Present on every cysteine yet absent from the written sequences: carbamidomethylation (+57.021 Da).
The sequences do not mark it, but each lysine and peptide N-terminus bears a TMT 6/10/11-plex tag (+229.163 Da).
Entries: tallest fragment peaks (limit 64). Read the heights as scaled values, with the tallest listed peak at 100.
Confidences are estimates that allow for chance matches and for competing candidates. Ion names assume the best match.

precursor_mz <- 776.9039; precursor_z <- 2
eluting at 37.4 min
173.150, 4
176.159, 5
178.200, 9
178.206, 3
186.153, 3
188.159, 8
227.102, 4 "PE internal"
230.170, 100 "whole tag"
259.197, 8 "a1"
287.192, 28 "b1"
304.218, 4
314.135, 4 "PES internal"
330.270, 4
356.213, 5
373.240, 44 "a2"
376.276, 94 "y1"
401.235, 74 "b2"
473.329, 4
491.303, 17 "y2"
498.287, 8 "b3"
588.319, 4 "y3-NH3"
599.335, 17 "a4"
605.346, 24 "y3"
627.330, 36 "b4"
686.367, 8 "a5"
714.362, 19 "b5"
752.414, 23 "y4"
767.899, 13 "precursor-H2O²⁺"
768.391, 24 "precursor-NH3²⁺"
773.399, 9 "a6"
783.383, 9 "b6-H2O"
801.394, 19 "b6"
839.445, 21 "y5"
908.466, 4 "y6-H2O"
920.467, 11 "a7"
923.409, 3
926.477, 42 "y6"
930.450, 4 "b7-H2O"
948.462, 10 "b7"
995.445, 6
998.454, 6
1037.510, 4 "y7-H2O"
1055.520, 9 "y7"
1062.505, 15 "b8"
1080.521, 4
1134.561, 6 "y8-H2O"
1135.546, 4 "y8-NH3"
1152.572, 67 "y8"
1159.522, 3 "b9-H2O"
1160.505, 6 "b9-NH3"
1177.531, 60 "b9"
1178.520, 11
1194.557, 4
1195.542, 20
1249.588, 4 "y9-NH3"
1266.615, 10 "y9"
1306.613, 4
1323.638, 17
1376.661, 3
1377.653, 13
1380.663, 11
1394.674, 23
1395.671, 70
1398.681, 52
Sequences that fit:
1. GNPESSFNDK, 99%
Calculated mass: 1551.7935 Da
Precursor error: -0.2 ppm
Bond coverage: 9 of 9
Organism: Mus musculus
Observed mass: 1551.793 Da
Order not fixed by the main ion series: none

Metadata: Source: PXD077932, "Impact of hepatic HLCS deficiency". Sample species: Mus musculus. Conditions of this sample: run type: fraction series; material: liver; genotype: Hlcs floxed; time: 24 h fasted; tmt mix: eGFP-injected control and iCre-injected Hlcs liver knockout; fraction: 17. The sample was digested using trypsin. Spectra were acquired by HCD fragmentation; the instrument was Orbitrap Fusion Lumos.